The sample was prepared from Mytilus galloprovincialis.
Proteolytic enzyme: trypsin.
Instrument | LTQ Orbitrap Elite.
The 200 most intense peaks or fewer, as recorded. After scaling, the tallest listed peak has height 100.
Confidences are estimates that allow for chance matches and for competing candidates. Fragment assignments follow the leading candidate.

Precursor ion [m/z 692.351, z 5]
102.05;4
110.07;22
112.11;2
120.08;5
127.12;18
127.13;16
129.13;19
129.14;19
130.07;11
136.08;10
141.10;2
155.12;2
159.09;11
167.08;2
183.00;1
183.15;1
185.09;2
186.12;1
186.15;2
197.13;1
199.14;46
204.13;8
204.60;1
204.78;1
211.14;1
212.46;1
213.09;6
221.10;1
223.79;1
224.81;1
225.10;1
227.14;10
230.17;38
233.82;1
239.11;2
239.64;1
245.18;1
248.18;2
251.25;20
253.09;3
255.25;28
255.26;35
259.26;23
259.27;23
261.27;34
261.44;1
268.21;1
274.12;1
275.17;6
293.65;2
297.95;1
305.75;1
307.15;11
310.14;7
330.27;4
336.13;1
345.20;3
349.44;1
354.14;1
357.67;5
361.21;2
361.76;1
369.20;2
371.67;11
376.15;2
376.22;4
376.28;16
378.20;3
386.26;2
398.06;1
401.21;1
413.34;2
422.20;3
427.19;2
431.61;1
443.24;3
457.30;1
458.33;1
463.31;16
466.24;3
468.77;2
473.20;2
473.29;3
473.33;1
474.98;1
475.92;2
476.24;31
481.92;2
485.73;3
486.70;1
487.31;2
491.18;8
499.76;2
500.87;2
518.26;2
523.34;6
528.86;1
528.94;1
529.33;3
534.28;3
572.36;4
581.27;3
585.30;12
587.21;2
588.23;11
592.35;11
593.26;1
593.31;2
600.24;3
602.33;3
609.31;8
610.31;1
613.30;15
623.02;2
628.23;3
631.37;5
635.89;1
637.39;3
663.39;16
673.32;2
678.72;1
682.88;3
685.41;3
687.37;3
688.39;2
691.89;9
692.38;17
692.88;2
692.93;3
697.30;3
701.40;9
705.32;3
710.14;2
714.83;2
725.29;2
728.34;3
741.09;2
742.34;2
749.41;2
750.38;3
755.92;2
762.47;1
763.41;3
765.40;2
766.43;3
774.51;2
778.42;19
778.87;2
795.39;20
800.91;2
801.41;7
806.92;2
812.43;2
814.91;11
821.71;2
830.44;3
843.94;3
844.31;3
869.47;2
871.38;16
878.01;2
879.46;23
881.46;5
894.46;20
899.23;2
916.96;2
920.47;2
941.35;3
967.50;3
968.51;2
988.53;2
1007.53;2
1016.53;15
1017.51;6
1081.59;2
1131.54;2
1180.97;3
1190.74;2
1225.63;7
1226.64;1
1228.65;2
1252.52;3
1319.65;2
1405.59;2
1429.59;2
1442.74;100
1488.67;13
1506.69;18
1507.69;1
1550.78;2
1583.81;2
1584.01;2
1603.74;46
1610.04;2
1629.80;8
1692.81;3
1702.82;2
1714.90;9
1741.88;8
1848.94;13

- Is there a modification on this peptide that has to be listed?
  Yes, the peptide carries a TMT 6/10/11-plex tag on the N-terminus, a TMT 6/10/11-plex tag on K7 and a TMT 6/10/11-plex tag on K23.

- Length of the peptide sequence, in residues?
  23 amino acid residues.

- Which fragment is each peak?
  376.28 y_1
463.31 y_2
592.35 y_3
663.39 y_4
778.42 y_5
879.46 y_6
1016.53 y_7
1131.54 y_8
705.32 y_10++
1506.69 y_11
1603.74 y_12
361.21 b_1
476.24 b_2
613.30 b_3
307.15 b_3++
742.34 b_4
371.67 b_4++
871.38 b_5
485.73 b_6++
443.24 b_7+++
1442.74 b_8
814.91 b_9++
499.76 y_7-H2O++
1488.67 y_11-H2O
427.19 b_5-H2O++
585.30 a_3
183.15 internal IP-CO
185.09 internal PD-CO
211.14 internal IP
213.09 internal PD
221.10 internal HT-H2O
225.10 internal DH-CO
239.11 internal HT
253.09 internal DH
310.14 internal PPD
336.13 internal DHT-H2O
354.14 internal DHT
376.15 internal PDY
473.20 internal PPDY
473.29 internal K[TMT6plex]D
491.18 internal PDYD
572.36 internal VK[TMT6plex]D
588.23 internal PPDYD
628.23 internal PDYDH
701.40 internal EVK[TMT6plex]D
725.29 internal PPDYDH
102.05 imm(E)
110.07 imm(H)
136.08 imm(Y)
159.09 imm(W)
230.17 tag ion
127.12 tag reporter
127.13 tag reporter
129.13 tag reporter
129.14 tag reporter
1507.69 y_11 13C

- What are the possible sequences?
  [TMT6plex]-MDHEEVK[TMT6plex]DWIIPPDYDHTDAESK[TMT6plex] (99%)

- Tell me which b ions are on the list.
  b1, b2, b3, b4, b5, b6, b7, b8 and b9.